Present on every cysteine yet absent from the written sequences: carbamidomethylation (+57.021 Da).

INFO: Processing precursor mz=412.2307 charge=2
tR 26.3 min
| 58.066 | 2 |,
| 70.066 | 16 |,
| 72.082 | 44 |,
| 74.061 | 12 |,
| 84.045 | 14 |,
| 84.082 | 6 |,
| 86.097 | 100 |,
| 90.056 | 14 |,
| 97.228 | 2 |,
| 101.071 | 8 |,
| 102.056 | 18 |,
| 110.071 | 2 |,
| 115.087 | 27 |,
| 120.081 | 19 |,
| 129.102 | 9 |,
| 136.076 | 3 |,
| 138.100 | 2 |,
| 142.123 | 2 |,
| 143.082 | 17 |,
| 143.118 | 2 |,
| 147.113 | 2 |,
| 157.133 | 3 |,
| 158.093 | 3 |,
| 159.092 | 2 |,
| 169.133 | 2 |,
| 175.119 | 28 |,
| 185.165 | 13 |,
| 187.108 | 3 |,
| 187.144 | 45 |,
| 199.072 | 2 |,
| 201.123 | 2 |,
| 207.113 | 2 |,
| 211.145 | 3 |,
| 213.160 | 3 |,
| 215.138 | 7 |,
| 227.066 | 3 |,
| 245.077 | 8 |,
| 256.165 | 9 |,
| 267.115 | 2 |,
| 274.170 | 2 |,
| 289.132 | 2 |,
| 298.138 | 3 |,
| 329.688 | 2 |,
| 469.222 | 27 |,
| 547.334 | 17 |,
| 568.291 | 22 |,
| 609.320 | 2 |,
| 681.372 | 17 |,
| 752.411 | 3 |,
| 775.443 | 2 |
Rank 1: AALVYMR
Certainty: probable, 90%
Alternatives: nothing close
Modifications: none | Chemical formula: C37H62N10O9S | Calculated monoisotopic mass: 822.4422 Da | Precursor mass error: +5.6 ppm | Explained intensity: 57% | Source protein: Hydrolase, alpha/beta fold family (MXAN_6828, Q1CXC8) | Residues: 214-220 | Taxon: Myxococcus xanthus | Stretches of unproven order: Y5-M6
Matched peaks: Imm-V (72.082) | Imm-L/I (86.097) | a2 (115.087) | Imm-Y (136.076) | b2 (143.082) | y1-NH3 (158.093) | y1 (175.119) | internal LV-CO (185.165) | internal LV (213.160) | b3 (256.165) | y2-NH3 (289.132) | y3 (469.222) | y4 (568.291) | y5 (681.372) | y6 (752.411)

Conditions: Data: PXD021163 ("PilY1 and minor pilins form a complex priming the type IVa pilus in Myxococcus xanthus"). Sample organism: Myxococcus xanthus DK 1622. Experimental condition: strain: DK1622 derivative. Proteins were cut into peptides with trypsin. Spectra from Q Exactive.